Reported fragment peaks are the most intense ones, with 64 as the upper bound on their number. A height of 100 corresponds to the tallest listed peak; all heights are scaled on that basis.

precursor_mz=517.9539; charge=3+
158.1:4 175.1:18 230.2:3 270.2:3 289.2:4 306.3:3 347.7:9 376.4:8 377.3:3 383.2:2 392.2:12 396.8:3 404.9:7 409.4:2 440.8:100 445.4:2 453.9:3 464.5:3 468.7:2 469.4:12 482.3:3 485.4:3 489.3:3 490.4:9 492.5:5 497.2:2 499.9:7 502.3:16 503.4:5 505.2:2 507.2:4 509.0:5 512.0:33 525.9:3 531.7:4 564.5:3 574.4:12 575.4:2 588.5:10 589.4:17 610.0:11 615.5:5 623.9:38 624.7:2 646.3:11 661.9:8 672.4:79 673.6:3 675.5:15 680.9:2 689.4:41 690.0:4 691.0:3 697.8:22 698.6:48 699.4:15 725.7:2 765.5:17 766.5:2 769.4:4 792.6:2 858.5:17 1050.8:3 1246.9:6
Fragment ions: {"y1 +R": 175.1, "y2 +M": 306.3, "y4 +PV": 502.3, "y6 +GI": 672.4, "y8++ +PD(+21.98)": 453.9, "y9++ +G": 482.3, "y10++ +V": 531.7, "y11++ +L": 588.5, "b2 +(+229.16)-FL": 490.4, "b3 +V": 589.4, "b4 +G": 646.3, "b6++ +PD(+21.98)": 440.8, "b7++ +G": 469.4, "b8++ +I": 525.9, "b9++ +P": 574.4, "b10++ +V": 623.9, "b11++ +M": 689.4, "y1-NH3": 158.1, "y2-NH3": 289.2, "precursor-H2O+++": 512.0, "y4 isotope": 503.4, "y6 isotope": 673.6}
Ranked matches:
1) (+229.16)-FLVGPDGIPVMR and a sodium ion in place of a proton (+21.982 Da), position not fixed by the fragments [very likely]
Precursor neutral mass: 1550.840 Da

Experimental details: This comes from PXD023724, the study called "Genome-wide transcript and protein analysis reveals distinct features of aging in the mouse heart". The material is from Mus musculus. Digest: trypsin. Peptides were fragmented with CID and the spectra were recorded on Orbitrap Fusion. Fragment masses are of low resolution, good to about 0.5 m/z.